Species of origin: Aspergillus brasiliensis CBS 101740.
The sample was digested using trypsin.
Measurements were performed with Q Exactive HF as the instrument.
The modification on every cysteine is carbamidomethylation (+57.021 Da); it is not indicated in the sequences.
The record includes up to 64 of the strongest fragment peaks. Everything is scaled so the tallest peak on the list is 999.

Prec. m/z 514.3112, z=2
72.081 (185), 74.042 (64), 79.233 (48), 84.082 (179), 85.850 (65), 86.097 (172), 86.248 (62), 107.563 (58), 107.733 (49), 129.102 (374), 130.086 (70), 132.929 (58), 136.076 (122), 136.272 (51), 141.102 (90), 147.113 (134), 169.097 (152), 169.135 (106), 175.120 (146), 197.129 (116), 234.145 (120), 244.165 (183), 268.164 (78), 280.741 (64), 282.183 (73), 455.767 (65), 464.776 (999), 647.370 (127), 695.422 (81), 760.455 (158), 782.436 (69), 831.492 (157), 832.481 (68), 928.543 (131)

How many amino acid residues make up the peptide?
The peptide has 10 residues.

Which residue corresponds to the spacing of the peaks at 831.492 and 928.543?
The distance between the peaks is 97.051, which fits the residue mass of proline (P), 97.053.

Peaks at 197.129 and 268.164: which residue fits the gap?
The gap is 71.035, which matches alanine (A), residue mass 71.037.

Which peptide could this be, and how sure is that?
VPAIKDAVSK 0.99

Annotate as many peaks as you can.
[(72.081, "immonium V"), (84.082, "immonium K-NH3"), (86.097, "immonium L/I"), (129.102, "y1-H2O"), (130.086, "y1-NH3"), (141.102, "PA-CO internal"), (147.113, "y1"), (169.097, "PA internal"), (169.135, "a2"), (197.129, "b2"), (234.145, "y2"), (268.164, "b3"), (282.183, "PAI internal"), (455.767, "y9-H2O^2"), (464.776, "y9^2"), (647.370, "y6"), (760.455, "y7"), (831.492, "y8"), (928.543, "y9")]

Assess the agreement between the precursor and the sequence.
Compared with the calculated m/z (514.3109), the error amounts to +0.5 ppm.

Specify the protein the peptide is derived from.
Uncharacterized protein (ASPBRDRAFT_671211, A0A1L9UPN0), residues 345 to 354.

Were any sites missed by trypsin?
1 left uncut: after K5.

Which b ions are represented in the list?
b2 and b3.